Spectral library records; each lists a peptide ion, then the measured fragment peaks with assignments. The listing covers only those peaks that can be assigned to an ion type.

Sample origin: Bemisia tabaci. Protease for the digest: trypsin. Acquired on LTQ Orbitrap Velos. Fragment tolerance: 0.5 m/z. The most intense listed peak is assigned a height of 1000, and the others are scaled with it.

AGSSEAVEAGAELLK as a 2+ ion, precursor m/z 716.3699
(485.27 120) y_4-NH3 or b_6-H2O
(502.34 143) y_4
(573.35 176) y_5
(584.28 181) b_7-H2O
(585.25 62) b_7-H2O M+1
(602.24 236) b_7
(603.31 77) b_7 M+1
(630.36 742) y_6
(631.49 230) y_6 M+1
(701.43 575) y_7
(702.44 159) y_7 M+1
(707.49 346) p-H2O^2
(731.31 103) b_8
(784.30 170) b_9-H2O
(785.28 48) b_9-H2O M+1
(802.25 281) b_9
(803.32 56) b_9 M+1
(812.42 76) y_8-H2O
(830.42 1000) y_8
(831.39 370) y_8 M+1
(841.25 41) b_10-H2O
(859.26 98) b_10
(912.35 41) b_11-H2O
(929.45 633) y_9
(930.40 296) b_11
(1000.42 454) y_10
(1001.42 209) y_10 M+1
(1129.47 132) y_11
(1130.47 61) y_11 M+1
ID confidence: high

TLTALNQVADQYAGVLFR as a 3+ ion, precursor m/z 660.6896
(435.46 426) y_3
(436.46 95) y_3 M+1
(500.42 203) b_5
(501.45 41) b_5 M+1
(534.34 125) y_4
(569.38 91) b_11-H2O^2
(578.47 177) b_11^2
(591.35 1000) y_5
(592.35 331) y_5 M+1
(651.11 375) b_12-H2O^2
(695.81 481) b_13^2
(724.06 372) b_14^2
(741.05 263) y_13^2
(773.59 576) b_15^2
(825.47 234) y_7
(826.46 149) y_7 M+1
(830.16 662) b_16^2
(841.46 95) b_8
(883.78 295) y_16^2
(912.48 87) b_9
(913.56 46) b_9 M+1
ID confidence: high

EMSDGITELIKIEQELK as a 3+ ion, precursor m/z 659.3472
(444.58 104) y_7^2
(500.95 31) y_8^2
(502.19 70) b_5-H2O
(503.13 12) b_5-H2O M+1
(557.59 64) y_9^2
(572.88 119) y_15^3
(615.21 128) b_6-H2O
(616.34 50) b_6-H2O M+1
(622.19 81) y_10^2
(646.42 27) y_5
(672.64 1000) y_11^2
(729.16 106) y_12^2
(757.73 383) y_13^2
(815.28 192) y_14^2
(849.72 177) y_15-H2O^2 or b_15-H2O^2
(858.69 407) y_15^2
(906.59 20) b_16-H2O^2
ID confidence: high

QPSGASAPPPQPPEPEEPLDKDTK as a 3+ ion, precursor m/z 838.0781
(424.34 98) b_5-NH3
(425.40 15) b_5-NH3 M+1
(491.36 23) y_4
(581.19 36) b_7-H2O
(586.43 68) y_10^2
(739.00 34) y_13-H2O^2
(748.01 606) y_13^2
(816.42 27) y_7
(909.00 74) y_16^2
(948.64 32) y_17-H2O^2
(957.60 1000) y_17^2
(993.09 162) y_18^2
(1000.32 209) b_11-H2O
(1001.33 81) b_11-H2O M+1
(1036.63 187) y_19^2
(1124.11 102) b_22-H2O^2
(1144.13 71) y_22^2
(1171.43 20) y_10
(1172.47 17) y_10 M+1
(1494.53 25) y_13
(1495.54 20) y_13 M+1
ID confidence: high